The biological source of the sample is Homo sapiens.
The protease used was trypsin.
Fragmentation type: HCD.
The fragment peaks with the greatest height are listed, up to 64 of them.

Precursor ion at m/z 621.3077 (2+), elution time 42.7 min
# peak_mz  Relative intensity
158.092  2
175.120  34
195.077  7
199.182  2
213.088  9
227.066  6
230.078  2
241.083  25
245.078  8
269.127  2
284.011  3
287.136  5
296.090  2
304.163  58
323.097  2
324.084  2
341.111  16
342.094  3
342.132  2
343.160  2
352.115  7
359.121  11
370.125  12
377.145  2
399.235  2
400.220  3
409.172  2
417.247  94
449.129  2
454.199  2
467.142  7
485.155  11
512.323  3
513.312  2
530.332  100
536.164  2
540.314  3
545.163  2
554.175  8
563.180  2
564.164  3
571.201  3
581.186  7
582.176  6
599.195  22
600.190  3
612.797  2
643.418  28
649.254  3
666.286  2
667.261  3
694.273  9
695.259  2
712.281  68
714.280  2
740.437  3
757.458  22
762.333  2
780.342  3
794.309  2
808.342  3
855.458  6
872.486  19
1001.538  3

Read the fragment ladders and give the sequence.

From precursor m/z 621.3077 and charge 2+, the neutral mass comes to 1240.601 Da.

y ions in order from the C-terminus, measured from water plus a proton (19.018):
y1 175.120: +156.102 = R
y2 304.163: +129.043 = E
y3 417.247: +113.084 = L/I
y4 530.332: +113.085 = L/I
y5 643.418: +113.086 = L/I
y6 757.458: +114.040 = N
y7 872.486: +115.028 = D
y8 1001.538: +129.052 = E
The whole peptide (MH+) lies 240.07 above the last y ion, matching an unresolved gap

b ladder, read from the N-terminal end, beginning with a proton (1.007):
b? 241.083: +240.076 = an unresolved gap
b? 370.125: +129.042 = E
b? 485.155: +115.030 = D
b? 599.195: +114.040 = N
b? 712.281: +113.086 = L/I

These singly charged ions give only part of the sequence: [240.076]EDNLLLER. Mass does not tell L from I, so L stands for either.

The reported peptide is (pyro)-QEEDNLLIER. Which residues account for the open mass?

The gap of 240.076 is (pyro)-QE, calculated 240.075.
The whole peptide comes to 1240.594 Da, against 1240.601 measured.

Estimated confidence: 99%
Identified fragments: y1 at 175.120, y2 at 304.163, y3 at 417.247, y4 at 530.332, y5 at 643.418, y6 at 757.458, y7 at 872.486, y8 at 1001.538, b2 at 241.083, b3 at 370.125, b4 at 485.155, b5 at 599.195, b6 at 712.281, y1-NH3 at 158.092, y2-NH3 at 287.136, y3-H2O at 399.235, y3-NH3 at 400.220, y4-H2O at 512.323, y6-NH3 at 740.437, y7-NH3 at 855.458, b3-H2O at 352.115, b4-H2O at 467.142, b5-H2O at 581.186, b5-NH3 at 582.176, b6-H2O at 694.273, b6-NH3 at 695.259, b7-NH3 at 808.342, a2 at 213.088, a3 at 342.132, a5 at 571.201, prec-NH3 2+ at 612.797, int. ED-H2O at 227.066, int. DN at 230.078, int. ED at 245.078, int. EDN-H2O at 341.111, int. DNL at 343.160, int. EDN at 359.121